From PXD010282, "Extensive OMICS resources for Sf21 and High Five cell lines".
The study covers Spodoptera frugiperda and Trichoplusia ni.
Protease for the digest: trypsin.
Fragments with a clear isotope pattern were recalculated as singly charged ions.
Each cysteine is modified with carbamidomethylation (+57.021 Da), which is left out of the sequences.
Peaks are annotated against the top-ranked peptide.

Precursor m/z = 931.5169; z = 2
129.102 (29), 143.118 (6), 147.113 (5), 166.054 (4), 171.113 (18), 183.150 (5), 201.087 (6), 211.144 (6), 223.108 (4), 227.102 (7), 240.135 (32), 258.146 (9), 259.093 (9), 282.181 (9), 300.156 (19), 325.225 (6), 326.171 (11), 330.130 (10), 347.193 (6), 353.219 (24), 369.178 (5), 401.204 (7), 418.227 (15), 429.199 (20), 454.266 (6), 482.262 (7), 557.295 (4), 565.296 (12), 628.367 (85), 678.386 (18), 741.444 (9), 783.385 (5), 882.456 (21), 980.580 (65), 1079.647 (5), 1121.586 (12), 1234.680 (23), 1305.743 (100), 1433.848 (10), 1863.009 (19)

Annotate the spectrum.
y1 +K = 147.113 | y3 +AE = 347.193 | y4 +A = 418.227 | y6 +PI = 628.367 | y7 +I = 741.444 | y10 +PAA = 980.580 | y11 +V = 1079.647 | y13 +PE = 1305.743 | y14 +K = 1433.848 | b2 +VA = 171.113 | b3 +E = 300.156 | b4 +E = 429.199 | b5 +K = 557.295 | b7 +PE = 783.385 | b8 +V = 882.456 | b11 +PAA = 1121.586 | b12 +I = 1234.680 | y1-H2O = 129.102 | y2-H2O = 258.146 | y4-NH3 = 401.204 | a2 = 143.118 | internal IP-CO = 183.150 | internal AE = 201.087 | internal IP = 211.144 | internal PE = 227.102 | internal PAA = 240.135 | internal EE = 259.093 | internal AIP = 282.181 | internal PEV = 326.171 | internal AEE = 330.130 | internal PAAI = 353.219 | internal KPEV = 454.266 | internal PIAAE = 482.262 | internal PEVPAA = 565.296

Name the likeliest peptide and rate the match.
VAEEKPEVPAAIPIAAEK
How sure: very high, 99%

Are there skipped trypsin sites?
Zero.

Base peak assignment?
mz=1305.743; ion=y13; description=the last 13 residues (PEVPAAIPIAAEK), charge 1+

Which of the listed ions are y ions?
y1, y3, y4, y6, y7, y10, y11, y13 and y14.

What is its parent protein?
Neurofilament heavy polypeptide-like (LOC113499990, A0A7E5W7G3, Trichoplusia ni), residues 19 to 36.